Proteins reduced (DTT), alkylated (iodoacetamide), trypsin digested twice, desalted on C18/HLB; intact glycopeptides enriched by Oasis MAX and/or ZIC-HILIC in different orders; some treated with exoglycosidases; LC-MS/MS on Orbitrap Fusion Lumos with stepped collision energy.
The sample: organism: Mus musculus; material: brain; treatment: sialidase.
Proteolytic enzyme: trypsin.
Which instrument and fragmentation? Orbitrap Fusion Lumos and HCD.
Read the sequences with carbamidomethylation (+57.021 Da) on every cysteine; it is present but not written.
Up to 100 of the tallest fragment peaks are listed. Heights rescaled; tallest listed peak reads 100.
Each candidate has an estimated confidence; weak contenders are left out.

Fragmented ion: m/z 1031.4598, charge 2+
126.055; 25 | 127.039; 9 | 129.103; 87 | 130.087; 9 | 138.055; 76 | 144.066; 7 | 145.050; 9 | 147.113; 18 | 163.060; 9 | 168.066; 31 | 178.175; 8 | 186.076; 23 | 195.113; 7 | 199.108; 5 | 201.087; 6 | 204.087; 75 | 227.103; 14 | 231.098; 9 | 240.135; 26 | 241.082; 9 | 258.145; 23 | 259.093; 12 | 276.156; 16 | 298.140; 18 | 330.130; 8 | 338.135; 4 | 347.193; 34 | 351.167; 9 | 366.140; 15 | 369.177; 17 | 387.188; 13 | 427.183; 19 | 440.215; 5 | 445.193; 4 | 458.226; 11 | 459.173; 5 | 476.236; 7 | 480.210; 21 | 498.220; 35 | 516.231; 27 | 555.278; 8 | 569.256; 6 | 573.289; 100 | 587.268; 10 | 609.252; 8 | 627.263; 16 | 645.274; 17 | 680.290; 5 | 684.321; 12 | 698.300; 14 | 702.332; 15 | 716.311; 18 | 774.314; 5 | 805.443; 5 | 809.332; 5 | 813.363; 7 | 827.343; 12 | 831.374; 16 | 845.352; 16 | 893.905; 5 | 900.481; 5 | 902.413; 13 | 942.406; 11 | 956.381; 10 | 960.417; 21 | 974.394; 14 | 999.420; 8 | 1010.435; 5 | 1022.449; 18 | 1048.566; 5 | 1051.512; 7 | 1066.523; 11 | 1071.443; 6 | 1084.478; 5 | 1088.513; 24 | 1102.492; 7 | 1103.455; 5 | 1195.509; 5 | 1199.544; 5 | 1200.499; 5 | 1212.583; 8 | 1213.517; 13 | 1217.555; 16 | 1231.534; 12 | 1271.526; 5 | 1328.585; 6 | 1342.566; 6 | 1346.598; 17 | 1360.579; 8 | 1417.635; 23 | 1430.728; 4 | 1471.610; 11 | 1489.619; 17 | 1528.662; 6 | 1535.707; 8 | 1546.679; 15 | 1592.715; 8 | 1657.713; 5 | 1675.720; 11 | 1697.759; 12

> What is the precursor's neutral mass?
2060.905 Da, found by subtracting 1.00728 from the m/z and multiplying the difference by 2.

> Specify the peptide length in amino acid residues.
Peptide length = 17 residues.

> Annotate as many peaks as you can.
y1+ (147.113), y2+ (276.156), y3+ (347.193), y4+ (476.236), y5+ (573.289), y6+ (702.332), y7+ (831.374), y8+ (960.417), y9+ (1088.513), y10+ (1217.555), y11+ (1346.598), y12+ (1417.635), y13+ (1546.679), y14+ (1675.720), y15++ (902.413), b2+ (259.093), b3+ (387.188), b4+ (516.231), b5+ (645.274), b6+ (716.311), b7+ (845.352), b8+ (974.394), b9+ (1102.492), b10+ (1231.534), b11+ (1360.579), b12+ (1489.619), y1-H2O+ (129.103), y1-NH3+ (130.087), y2-H2O+ (258.145), y4-H2O+ (458.226), y5-H2O+ (555.278), y6-H2O+ (684.321), y7-H2O+ (813.363), y8-H2O+ (942.406), y10-H2O+ (1199.544), y11-H2O+ (1328.585), y13-H2O+ (1528.662), y14-H2O+ (1657.713), y15-NH3++ (893.905), b2-H2O+ (241.082), b3-H2O+ (369.177), b4-H2O+ (498.220), b5-H2O+ (627.263), b6-H2O+ (698.300), b7-H2O+ (827.343), b8-H2O+ (956.381), b9-H2O+ (1084.478), b10-H2O+ (1213.517), b11-H2O+ (1342.566), b12-H2O+ (1471.610), a2+ (231.098), parent-H2O++ (1022.449), int(EP-CO) (199.108), int(EA) (201.087), int(EP) (227.103), int(PEA) (298.140), int(EEA) (330.130), int(EPEA) (427.183), int(EEAE) (459.173)

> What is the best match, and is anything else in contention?
EEKEEAEEKEEEPEAEK
Conf.: very high

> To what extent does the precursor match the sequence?
The expected m/z is 1031.4528, making the error +6.8 ppm.